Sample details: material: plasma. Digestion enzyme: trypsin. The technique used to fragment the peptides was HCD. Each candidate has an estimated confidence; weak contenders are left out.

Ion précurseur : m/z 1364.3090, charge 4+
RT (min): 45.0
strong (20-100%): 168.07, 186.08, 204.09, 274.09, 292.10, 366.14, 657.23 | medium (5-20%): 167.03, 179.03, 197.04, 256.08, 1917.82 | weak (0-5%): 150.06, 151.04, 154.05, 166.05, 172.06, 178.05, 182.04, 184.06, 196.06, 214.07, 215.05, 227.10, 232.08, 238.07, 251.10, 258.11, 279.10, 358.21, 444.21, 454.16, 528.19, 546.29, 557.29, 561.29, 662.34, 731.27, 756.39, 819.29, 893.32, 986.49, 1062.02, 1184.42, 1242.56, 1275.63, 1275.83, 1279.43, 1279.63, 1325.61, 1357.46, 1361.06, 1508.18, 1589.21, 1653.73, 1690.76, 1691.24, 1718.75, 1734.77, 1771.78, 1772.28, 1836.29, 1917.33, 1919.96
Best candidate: SVQEIQATFFYFTPNK carrying about 3534 Da of N-glycan of unsettled composition
Estimated confidence: strong
Peak annotations:
  168.07 oxonium HexNAc-2H2O
  186.08 oxonium HexNAc-H2O
  204.09 oxonium HexNAc
  258.11 internal QE
  274.09 oxonium NeuAc-H2O
  292.10 oxonium NeuAc
  358.21 y(3)
  366.14 oxonium HexHexNAc
  444.21 b(4)
  528.19 oxonium Hex2HexNAc
  557.29 b(5)
  657.23 oxonium HexHexNAcNeuAc
  756.39 b(7)
  986.49 b(9)-H2O
  1062.02 Y1 2+
  1325.61 Y4 2+
  1919.96 Y0